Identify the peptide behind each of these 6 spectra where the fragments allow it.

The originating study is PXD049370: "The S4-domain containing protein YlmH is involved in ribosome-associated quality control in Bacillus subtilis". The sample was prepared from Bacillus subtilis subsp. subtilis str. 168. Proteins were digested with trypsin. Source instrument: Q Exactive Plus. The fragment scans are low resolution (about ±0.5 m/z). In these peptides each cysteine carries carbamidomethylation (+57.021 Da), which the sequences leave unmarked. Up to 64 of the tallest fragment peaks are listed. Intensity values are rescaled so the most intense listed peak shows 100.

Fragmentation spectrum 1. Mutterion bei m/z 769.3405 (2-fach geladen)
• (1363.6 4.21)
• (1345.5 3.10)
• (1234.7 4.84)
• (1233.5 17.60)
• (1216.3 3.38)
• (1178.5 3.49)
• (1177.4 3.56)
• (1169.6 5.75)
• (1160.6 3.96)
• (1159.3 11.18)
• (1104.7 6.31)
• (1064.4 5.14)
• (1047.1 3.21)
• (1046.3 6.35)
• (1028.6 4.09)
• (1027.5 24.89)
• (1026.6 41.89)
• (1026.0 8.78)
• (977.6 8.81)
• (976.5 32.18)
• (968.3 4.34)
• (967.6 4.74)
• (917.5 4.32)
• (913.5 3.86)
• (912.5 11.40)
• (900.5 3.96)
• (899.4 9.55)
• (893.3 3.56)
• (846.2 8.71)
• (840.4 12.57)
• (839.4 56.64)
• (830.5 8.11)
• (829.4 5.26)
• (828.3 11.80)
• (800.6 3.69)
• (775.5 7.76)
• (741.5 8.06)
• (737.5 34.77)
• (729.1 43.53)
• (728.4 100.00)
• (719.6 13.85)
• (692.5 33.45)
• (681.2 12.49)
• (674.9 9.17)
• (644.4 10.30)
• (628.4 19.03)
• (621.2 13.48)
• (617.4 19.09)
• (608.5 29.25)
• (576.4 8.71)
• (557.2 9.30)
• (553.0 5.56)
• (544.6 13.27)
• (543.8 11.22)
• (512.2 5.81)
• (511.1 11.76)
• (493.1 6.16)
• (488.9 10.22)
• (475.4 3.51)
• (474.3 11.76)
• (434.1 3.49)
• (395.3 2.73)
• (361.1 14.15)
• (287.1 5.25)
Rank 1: (ac)-FDEQHFAM(ox)IGER (85%); or another sequence or form (15%)
Monoisotopic mass: 1536.6667 Da | Intensity explained: 41% | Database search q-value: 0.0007 | Order not shown by the fragments: G10-E11
Interpreted peaks:
• (1363.6 4.21) [b11]
• (1345.5 3.10) [b11-18]
• (1234.7 4.84) [unassigned]
• (1233.5 17.60) [y10]
• (1216.3 3.38) [unassigned]
• (1178.5 3.49) [unassigned]
• (1177.4 3.56) [b9]
• (1169.6 5.75) [unassigned]
• (1160.6 3.96) [b9-17]
• (1159.3 11.18) [unassigned]
• (1104.7 6.31) [unassigned]
• (1064.4 5.14) [b8]
• (1047.1 3.21) [b8-18 M+1]
• (1046.3 6.35) [b8-18]
• (1028.6 4.09) [unassigned]
• (1027.5 24.89) [unassigned]
• (1026.6 41.89) [unassigned]
• (1026.0 8.78) [unassigned]
• (977.6 8.81) [y8 M+1]
• (976.5 32.18) [y8]
• (968.3 4.34) [unassigned]
• (967.6 4.74) [unassigned]
• (917.5 4.32) [b7]
• (913.5 3.86) [unassigned]
• (912.5 11.40) [unassigned]
• (900.5 3.96) [b7-18 M+1]
• (899.4 9.55) [b7-18]
• (893.3 3.56) [unassigned]
• (846.2 8.71) [b6]
• (840.4 12.57) [y7 M+1]
• (839.4 56.64) [y7]
• (830.5 8.11) [unassigned]
• (829.4 5.26) [unassigned]
• (828.3 11.80) [b6-18]
• (800.6 3.69) [unassigned]
• (775.5 7.76) [unassigned]
• (741.5 8.06) [unassigned]
• (737.5 34.77) [unassigned]
• (729.1 43.53) [unassigned]
• (728.4 100.00) [unassigned]
• (719.6 13.85) [unassigned]
• (692.5 33.45) [y6]
• (681.2 12.49) [b5-18]
• (674.9 9.17) [y11^2]
• (644.4 10.30) [unassigned]
• (628.4 19.03) [unassigned]
• (621.2 13.48) [y5]
• (617.4 19.09) [y10^2]
• (608.5 29.25) [unassigned]
• (576.4 8.71) [unassigned]
• (557.2 9.30) [unassigned]
• (553.0 5.56) [unassigned]
• (544.6 13.27) [unassigned]
• (543.8 11.22) [y9-18^2]
• (512.2 5.81) [unassigned]
• (511.1 11.76) [unassigned]
• (493.1 6.16) [unassigned]
• (488.9 10.22) [y8^2]
• (475.4 3.51) [y4 M+1]
• (474.3 11.76) [y4]
• (434.1 3.49) [b3]
• (395.3 2.73) [unassigned]
• (361.1 14.15) [y3]
• (287.1 5.25) [unassigned]

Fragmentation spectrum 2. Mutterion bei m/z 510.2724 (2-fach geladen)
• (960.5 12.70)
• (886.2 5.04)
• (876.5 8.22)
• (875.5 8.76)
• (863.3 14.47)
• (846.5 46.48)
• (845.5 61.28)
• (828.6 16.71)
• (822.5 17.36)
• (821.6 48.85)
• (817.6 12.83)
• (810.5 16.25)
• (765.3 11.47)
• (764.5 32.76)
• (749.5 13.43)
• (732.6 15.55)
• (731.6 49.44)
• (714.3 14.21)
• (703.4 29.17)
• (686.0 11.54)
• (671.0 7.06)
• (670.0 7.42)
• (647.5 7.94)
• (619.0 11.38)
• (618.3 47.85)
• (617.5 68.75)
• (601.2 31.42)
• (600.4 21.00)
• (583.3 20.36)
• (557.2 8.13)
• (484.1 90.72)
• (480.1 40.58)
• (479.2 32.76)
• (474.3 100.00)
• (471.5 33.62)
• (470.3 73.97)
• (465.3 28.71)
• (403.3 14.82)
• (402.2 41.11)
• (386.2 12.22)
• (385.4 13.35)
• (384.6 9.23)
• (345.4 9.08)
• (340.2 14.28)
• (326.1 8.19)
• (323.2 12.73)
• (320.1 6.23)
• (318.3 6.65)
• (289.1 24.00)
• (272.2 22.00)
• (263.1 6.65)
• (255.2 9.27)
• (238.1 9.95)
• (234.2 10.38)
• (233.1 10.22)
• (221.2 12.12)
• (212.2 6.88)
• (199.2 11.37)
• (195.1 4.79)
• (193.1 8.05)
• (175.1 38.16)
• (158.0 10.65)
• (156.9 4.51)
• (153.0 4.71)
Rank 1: (ac)-RGFTNINR (90%)
Monoisotopic mass: 1018.5308 Da | Intensity explained: 35% | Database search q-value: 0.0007 | Order not shown by the fragments: T4-N5
Interpreted peaks:
• (960.5 12.70) [unassigned]
• (886.2 5.04) [unassigned]
• (876.5 8.22) [unassigned]
• (875.5 8.76) [unassigned]
• (863.3 14.47) [unassigned]
• (846.5 46.48) [unassigned]
• (845.5 61.28) [b7]
• (828.6 16.71) [unassigned]
• (822.5 17.36) [y7 M+1]
• (821.6 48.85) [y7]
• (817.6 12.83) [unassigned]
• (810.5 16.25) [unassigned]
• (765.3 11.47) [y6 M+1]
• (764.5 32.76) [y6]
• (749.5 13.43) [unassigned]
• (732.6 15.55) [b6 M+1]
• (731.6 49.44) [b6]
• (714.3 14.21) [b6-17]
• (703.4 29.17) [unassigned]
• (686.0 11.54) [unassigned]
• (671.0 7.06) [unassigned]
• (670.0 7.42) [unassigned]
• (647.5 7.94) [unassigned]
• (619.0 11.38) [unassigned]
• (618.3 47.85) [unassigned]
• (617.5 68.75) [y5]
• (601.2 31.42) [unassigned]
• (600.4 21.00) [b5-18 or y5-17]
• (583.3 20.36) [unassigned]
• (557.2 8.13) [unassigned]
• (484.1 90.72) [unassigned]
• (480.1 40.58) [unassigned]
• (479.2 32.76) [unassigned]
• (474.3 100.00) [unassigned]
• (471.5 33.62) [unassigned]
• (470.3 73.97) [unassigned]
• (465.3 28.71) [unassigned]
• (403.3 14.82) [unassigned]
• (402.2 41.11) [y3]
• (386.2 12.22) [unassigned]
• (385.4 13.35) [b3-18 or y3-17]
• (384.6 9.23) [unassigned]
• (345.4 9.08) [unassigned]
• (340.2 14.28) [unassigned]
• (326.1 8.19) [unassigned]
• (323.2 12.73) [unassigned]
• (320.1 6.23) [unassigned]
• (318.3 6.65) [unassigned]
• (289.1 24.00) [y2]
• (272.2 22.00) [y2-17]
• (263.1 6.65) [unassigned]
• (255.2 9.27) [unassigned]
• (238.1 9.95) [b2-18]
• (234.2 10.38) [unassigned]
• (233.1 10.22) [unassigned]
• (221.2 12.12) [unassigned]
• (212.2 6.88) [unassigned]
• (199.2 11.37) [b1]
• (195.1 4.79) [unassigned]
• (193.1 8.05) [unassigned]
• (175.1 38.16) [y1]
• (158.0 10.65) [unassigned]
• (156.9 4.51) [unassigned]
• (153.0 4.71) [unassigned]

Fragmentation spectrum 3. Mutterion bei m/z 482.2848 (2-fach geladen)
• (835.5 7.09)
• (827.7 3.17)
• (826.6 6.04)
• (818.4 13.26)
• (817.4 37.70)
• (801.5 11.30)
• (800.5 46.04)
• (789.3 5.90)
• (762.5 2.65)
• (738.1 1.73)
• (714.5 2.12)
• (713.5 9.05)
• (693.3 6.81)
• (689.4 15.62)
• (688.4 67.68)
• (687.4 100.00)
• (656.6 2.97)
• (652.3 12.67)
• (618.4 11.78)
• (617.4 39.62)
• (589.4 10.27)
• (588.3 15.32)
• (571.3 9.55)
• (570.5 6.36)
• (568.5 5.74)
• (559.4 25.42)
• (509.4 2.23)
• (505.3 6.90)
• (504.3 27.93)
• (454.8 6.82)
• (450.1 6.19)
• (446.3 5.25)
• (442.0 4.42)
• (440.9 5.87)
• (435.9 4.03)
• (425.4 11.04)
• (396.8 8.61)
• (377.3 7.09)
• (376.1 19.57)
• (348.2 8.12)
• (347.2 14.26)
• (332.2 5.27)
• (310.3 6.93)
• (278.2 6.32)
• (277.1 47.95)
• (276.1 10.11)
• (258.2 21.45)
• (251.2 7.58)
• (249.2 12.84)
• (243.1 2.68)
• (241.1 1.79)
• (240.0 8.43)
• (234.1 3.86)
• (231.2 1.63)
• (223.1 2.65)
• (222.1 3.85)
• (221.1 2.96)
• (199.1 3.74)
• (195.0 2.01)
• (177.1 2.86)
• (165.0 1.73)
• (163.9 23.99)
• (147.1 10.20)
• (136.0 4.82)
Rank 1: (+26)-HLVQLAEK (90%)
Monoisotopic mass: 962.5549 Da | Intensity explained: 61% | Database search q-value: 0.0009 | Order not shown by the fragments: none
Interpreted peaks:
• (835.5 7.09) [unassigned]
• (827.7 3.17) [unassigned]
• (826.6 6.04) [unassigned]
• (818.4 13.26) [b7 M+1]
• (817.4 37.70) [b7]
• (801.5 11.30) [y7 M+1]
• (800.5 46.04) [y7]
• (789.3 5.90) [unassigned]
• (762.5 2.65) [unassigned]
• (738.1 1.73) [unassigned]
• (714.5 2.12) [unassigned]
• (713.5 9.05) [unassigned]
• (693.3 6.81) [unassigned]
• (689.4 15.62) [unassigned]
• (688.4 67.68) [unassigned]
• (687.4 100.00) [y6]
• (656.6 2.97) [unassigned]
• (652.3 12.67) [unassigned]
• (618.4 11.78) [b5 M+1]
• (617.4 39.62) [b5]
• (589.4 10.27) [unassigned]
• (588.3 15.32) [y5]
• (571.3 9.55) [y5-17]
• (570.5 6.36) [unassigned]
• (568.5 5.74) [unassigned]
• (559.4 25.42) [unassigned]
• (509.4 2.23) [unassigned]
• (505.3 6.90) [b4 M+1]
• (504.3 27.93) [b4]
• (454.8 6.82) [unassigned]
• (450.1 6.19) [unassigned]
• (446.3 5.25) [unassigned]
• (442.0 4.42) [unassigned]
• (440.9 5.87) [unassigned]
• (435.9 4.03) [unassigned]
• (425.4 11.04) [unassigned]
• (396.8 8.61) [unassigned]
• (377.3 7.09) [b3 M+1]
• (376.1 19.57) [b3]
• (348.2 8.12) [unassigned]
• (347.2 14.26) [y3]
• (332.2 5.27) [unassigned]
• (310.3 6.93) [unassigned]
• (278.2 6.32) [unassigned]
• (277.1 47.95) [b2]
• (276.1 10.11) [y2]
• (258.2 21.45) [y2-18]
• (251.2 7.58) [unassigned]
• (249.2 12.84) [a2]
• (243.1 2.68) [unassigned]
• (241.1 1.79) [unassigned]
• (240.0 8.43) [unassigned]
• (234.1 3.86) [unassigned]
• (231.2 1.63) [unassigned]
• (223.1 2.65) [unassigned]
• (222.1 3.85) [unassigned]
• (221.1 2.96) [unassigned]
• (199.1 3.74) [unassigned]
• (195.0 2.01) [unassigned]
• (177.1 2.86) [unassigned]
• (165.0 1.73) [unassigned]
• (163.9 23.99) [b1]
• (147.1 10.20) [y1]
• (136.0 4.82) [a1]

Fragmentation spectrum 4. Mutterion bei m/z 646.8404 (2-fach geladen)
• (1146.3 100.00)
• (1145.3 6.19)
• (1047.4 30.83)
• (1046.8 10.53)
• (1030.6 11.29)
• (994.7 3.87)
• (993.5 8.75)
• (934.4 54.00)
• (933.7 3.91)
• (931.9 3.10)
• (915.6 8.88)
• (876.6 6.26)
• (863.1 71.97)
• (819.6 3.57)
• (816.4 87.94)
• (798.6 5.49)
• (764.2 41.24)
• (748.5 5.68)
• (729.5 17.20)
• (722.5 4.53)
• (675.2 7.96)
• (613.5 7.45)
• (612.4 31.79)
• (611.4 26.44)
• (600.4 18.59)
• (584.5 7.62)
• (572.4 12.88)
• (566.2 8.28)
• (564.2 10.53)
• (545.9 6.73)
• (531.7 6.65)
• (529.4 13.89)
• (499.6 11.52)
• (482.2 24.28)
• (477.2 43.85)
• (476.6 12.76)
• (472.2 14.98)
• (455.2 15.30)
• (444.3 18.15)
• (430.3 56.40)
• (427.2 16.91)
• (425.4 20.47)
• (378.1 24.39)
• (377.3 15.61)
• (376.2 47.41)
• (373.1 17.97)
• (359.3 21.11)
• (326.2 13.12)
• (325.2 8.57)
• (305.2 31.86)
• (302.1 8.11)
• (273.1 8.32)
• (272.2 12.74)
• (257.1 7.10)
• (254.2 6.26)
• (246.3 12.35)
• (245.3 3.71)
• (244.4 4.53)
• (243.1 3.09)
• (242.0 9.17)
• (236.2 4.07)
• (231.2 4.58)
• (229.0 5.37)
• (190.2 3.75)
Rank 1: (fo)-AYDVSEAVALVK (90%)
Monoisotopic mass: 1291.6660 Da | Intensity explained: 40% | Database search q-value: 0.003 | Order not shown by the fragments: A1-Y2, V11-K12
Interpreted peaks:
• (1146.3 100.00) [unassigned]
• (1145.3 6.19) [unassigned]
• (1047.4 30.83) [b10]
• (1046.8 10.53) [unassigned]
• (1030.6 11.29) [y10]
• (994.7 3.87) [unassigned]
• (993.5 8.75) [unassigned]
• (934.4 54.00) [b9]
• (933.7 3.91) [unassigned]
• (931.9 3.10) [unassigned]
• (915.6 8.88) [y9]
• (876.6 6.26) [unassigned]
• (863.1 71.97) [unassigned]
• (819.6 3.57) [unassigned]
• (816.4 87.94) [y8]
• (798.6 5.49) [y8-18]
• (764.2 41.24) [b7]
• (748.5 5.68) [unassigned]
• (729.5 17.20) [y7]
• (722.5 4.53) [unassigned]
• (675.2 7.96) [b6-18]
• (613.5 7.45) [unassigned]
• (612.4 31.79) [unassigned]
• (611.4 26.44) [unassigned]
• (600.4 18.59) [y6]
• (584.5 7.62) [unassigned]
• (572.4 12.88) [unassigned]
• (566.2 8.28) [unassigned]
• (564.2 10.53) [b5]
• (545.9 6.73) [unassigned]
• (531.7 6.65) [unassigned]
• (529.4 13.89) [y5]
• (499.6 11.52) [unassigned]
• (482.2 24.28) [unassigned]
• (477.2 43.85) [b4]
• (476.6 12.76) [unassigned]
• (472.2 14.98) [unassigned]
• (455.2 15.30) [unassigned]
• (444.3 18.15) [unassigned]
• (430.3 56.40) [y4]
• (427.2 16.91) [unassigned]
• (425.4 20.47) [unassigned]
• (378.1 24.39) [b3]
• (377.3 15.61) [unassigned]
• (376.2 47.41) [unassigned]
• (373.1 17.97) [unassigned]
• (359.3 21.11) [y3]
• (326.2 13.12) [unassigned]
• (325.2 8.57) [unassigned]
• (305.2 31.86) [unassigned]
• (302.1 8.11) [unassigned]
• (273.1 8.32) [unassigned]
• (272.2 12.74) [unassigned]
• (257.1 7.10) [unassigned]
• (254.2 6.26) [unassigned]
• (246.3 12.35) [y2]
• (245.3 3.71) [unassigned]
• (244.4 4.53) [unassigned]
• (243.1 3.09) [unassigned]
• (242.0 9.17) [unassigned]
• (236.2 4.07) [unassigned]
• (231.2 4.58) [unassigned]
• (229.0 5.37) [unassigned]
• (190.2 3.75) [unassigned]

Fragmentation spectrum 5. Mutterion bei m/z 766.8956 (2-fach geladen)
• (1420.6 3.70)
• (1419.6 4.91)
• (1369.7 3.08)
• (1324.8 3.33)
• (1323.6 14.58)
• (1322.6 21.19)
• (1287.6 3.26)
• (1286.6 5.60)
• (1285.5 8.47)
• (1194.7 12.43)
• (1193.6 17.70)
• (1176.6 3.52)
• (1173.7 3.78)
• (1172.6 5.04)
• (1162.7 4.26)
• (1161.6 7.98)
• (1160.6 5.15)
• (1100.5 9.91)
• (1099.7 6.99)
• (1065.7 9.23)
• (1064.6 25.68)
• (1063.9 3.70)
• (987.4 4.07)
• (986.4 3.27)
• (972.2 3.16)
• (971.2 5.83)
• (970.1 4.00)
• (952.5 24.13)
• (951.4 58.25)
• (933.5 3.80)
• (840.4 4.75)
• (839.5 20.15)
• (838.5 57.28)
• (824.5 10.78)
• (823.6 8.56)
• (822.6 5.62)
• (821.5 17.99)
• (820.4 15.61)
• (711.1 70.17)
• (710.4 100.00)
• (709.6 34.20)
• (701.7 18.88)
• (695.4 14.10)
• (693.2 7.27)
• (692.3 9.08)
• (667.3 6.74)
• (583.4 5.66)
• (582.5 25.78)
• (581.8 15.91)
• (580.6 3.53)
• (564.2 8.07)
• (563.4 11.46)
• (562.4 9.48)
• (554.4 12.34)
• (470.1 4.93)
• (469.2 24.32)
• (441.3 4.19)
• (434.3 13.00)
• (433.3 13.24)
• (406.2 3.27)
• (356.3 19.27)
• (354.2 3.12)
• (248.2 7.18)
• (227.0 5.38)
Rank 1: IPEELLQ(deam)FEGQTK (60%); or IPEELLQFEGQ(deam)TK (35%)
Too few site-determining ions to place the modification firmly.
Interpreted peaks under the best match:
• (1420.6 3.70) [y12 M+1]
• (1419.6 4.91) [y12]
• (1369.7 3.08) [b12-17]
• (1324.8 3.33) [unassigned]
• (1323.6 14.58) [y11 M+1]
• (1322.6 21.19) [y11]
• (1287.6 3.26) [unassigned]
• (1286.6 5.60) [b11 M+1]
• (1285.5 8.47) [b11]
• (1194.7 12.43) [y10 M+1]
• (1193.6 17.70) [y10]
• (1176.6 3.52) [y10-17]
• (1173.7 3.78) [unassigned]
• (1172.6 5.04) [unassigned]
• (1162.7 4.26) [unassigned]
• (1161.6 7.98) [unassigned]
• (1160.6 5.15) [unassigned]
• (1100.5 9.91) [b9]
• (1099.7 6.99) [unassigned]
• (1065.7 9.23) [y9 M+1]
• (1064.6 25.68) [y9]
• (1063.9 3.70) [unassigned]
• (987.4 4.07) [unassigned]
• (986.4 3.27) [unassigned]
• (972.2 3.16) [unassigned]
• (971.2 5.83) [unassigned]
• (970.1 4.00) [unassigned]
• (952.5 24.13) [y8 M+1]
• (951.4 58.25) [y8]
• (933.5 3.80) [y8-18]
• (840.4 4.75) [unassigned]
• (839.5 20.15) [y7 M+1]
• (838.5 57.28) [y7]
• (824.5 10.78) [b7]
• (823.6 8.56) [unassigned]
• (822.6 5.62) [y7-17 M+1]
• (821.5 17.99) [y7-17]
• (820.4 15.61) [y7-18]
• (711.1 70.17) [unassigned]
• (710.4 100.00) [y12^2]
• (709.6 34.20) [y6]
• (701.7 18.88) [y12-18^2]
• (695.4 14.10) [b6]
• (693.2 7.27) [unassigned]
• (692.3 9.08) [y6-17]
• (667.3 6.74) [unassigned]
• (583.4 5.66) [b5 M+1]
• (582.5 25.78) [b5]
• (581.8 15.91) [unassigned]
• (580.6 3.53) [unassigned]
• (564.2 8.07) [unassigned]
• (563.4 11.46) [unassigned]
• (562.4 9.48) [y5]
• (554.4 12.34) [a5]
• (470.1 4.93) [b4 M+1]
• (469.2 24.32) [b4]
• (441.3 4.19) [a4]
• (434.3 13.00) [unassigned]
• (433.3 13.24) [y4]
• (406.2 3.27) [unassigned]
• (356.3 19.27) [unassigned]
• (354.2 3.12) [unassigned]
• (248.2 7.18) [y2]
• (227.0 5.38) [unassigned]

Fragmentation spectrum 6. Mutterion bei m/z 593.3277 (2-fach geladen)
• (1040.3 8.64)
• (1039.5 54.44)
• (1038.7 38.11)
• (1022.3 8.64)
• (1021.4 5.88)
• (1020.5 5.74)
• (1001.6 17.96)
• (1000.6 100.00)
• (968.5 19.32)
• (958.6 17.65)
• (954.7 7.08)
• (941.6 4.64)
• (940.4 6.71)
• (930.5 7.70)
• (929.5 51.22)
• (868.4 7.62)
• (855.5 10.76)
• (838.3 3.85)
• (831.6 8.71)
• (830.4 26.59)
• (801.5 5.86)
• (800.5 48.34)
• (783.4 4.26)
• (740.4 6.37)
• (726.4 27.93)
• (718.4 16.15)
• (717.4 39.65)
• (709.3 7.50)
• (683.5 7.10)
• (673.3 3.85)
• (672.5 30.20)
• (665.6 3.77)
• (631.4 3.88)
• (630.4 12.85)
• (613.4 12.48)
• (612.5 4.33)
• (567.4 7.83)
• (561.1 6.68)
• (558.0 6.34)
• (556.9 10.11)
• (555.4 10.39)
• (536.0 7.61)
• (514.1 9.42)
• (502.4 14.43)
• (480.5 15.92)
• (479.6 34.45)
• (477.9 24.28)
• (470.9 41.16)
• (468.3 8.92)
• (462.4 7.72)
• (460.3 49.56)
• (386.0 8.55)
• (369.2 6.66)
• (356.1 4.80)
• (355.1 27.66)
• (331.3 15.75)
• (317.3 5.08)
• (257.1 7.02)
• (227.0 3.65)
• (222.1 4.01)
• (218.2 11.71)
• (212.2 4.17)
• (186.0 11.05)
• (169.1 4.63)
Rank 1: GQAQ(deam)QVIELAK (99%)
Monoisotopic mass: 1184.6401 Da | Intensity explained: 51% | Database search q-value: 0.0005 | Order not shown by the fragments: G1-Q2
Interpreted peaks:
• (1040.3 8.64) [unassigned]
• (1039.5 54.44) [b10]
• (1038.7 38.11) [unassigned]
• (1022.3 8.64) [unassigned]
• (1021.4 5.88) [unassigned]
• (1020.5 5.74) [unassigned]
• (1001.6 17.96) [y9 M+1]
• (1000.6 100.00) [y9]
• (968.5 19.32) [b9]
• (958.6 17.65) [unassigned]
• (954.7 7.08) [unassigned]
• (941.6 4.64) [unassigned]
• (940.4 6.71) [unassigned]
• (930.5 7.70) [y8 M+1]
• (929.5 51.22) [y8]
• (868.4 7.62) [unassigned]
• (855.5 10.76) [b8]
• (838.3 3.85) [unassigned]
• (831.6 8.71) [unassigned]
• (830.4 26.59) [unassigned]
• (801.5 5.86) [y7 M+1]
• (800.5 48.34) [y7]
• (783.4 4.26) [y7-17]
• (740.4 6.37) [unassigned]
• (726.4 27.93) [b7]
• (718.4 16.15) [unassigned]
• (717.4 39.65) [unassigned]
• (709.3 7.50) [b7-17]
• (683.5 7.10) [unassigned]
• (673.3 3.85) [y6 M+1]
• (672.5 30.20) [y6]
• (665.6 3.77) [unassigned]
• (631.4 3.88) [unassigned]
• (630.4 12.85) [unassigned]
• (613.4 12.48) [b6]
• (612.5 4.33) [unassigned]
• (567.4 7.83) [unassigned]
• (561.1 6.68) [unassigned]
• (558.0 6.34) [unassigned]
• (556.9 10.11) [unassigned]
• (555.4 10.39) [y5-18]
• (536.0 7.61) [unassigned]
• (514.1 9.42) [unassigned]
• (502.4 14.43) [unassigned]
• (480.5 15.92) [unassigned]
• (479.6 34.45) [unassigned]
• (477.9 24.28) [unassigned]
• (470.9 41.16) [unassigned]
• (468.3 8.92) [unassigned]
• (462.4 7.72) [unassigned]
• (460.3 49.56) [y4]
• (386.0 8.55) [unassigned]
• (369.2 6.66) [b4-17]
• (356.1 4.80) [unassigned]
• (355.1 27.66) [unassigned]
• (331.3 15.75) [y3]
• (317.3 5.08) [unassigned]
• (257.1 7.02) [b3]
• (227.0 3.65) [unassigned]
• (222.1 4.01) [unassigned]
• (218.2 11.71) [y2]
• (212.2 4.17) [unassigned]
• (186.0 11.05) [b2]
• (169.1 4.63) [b2-17]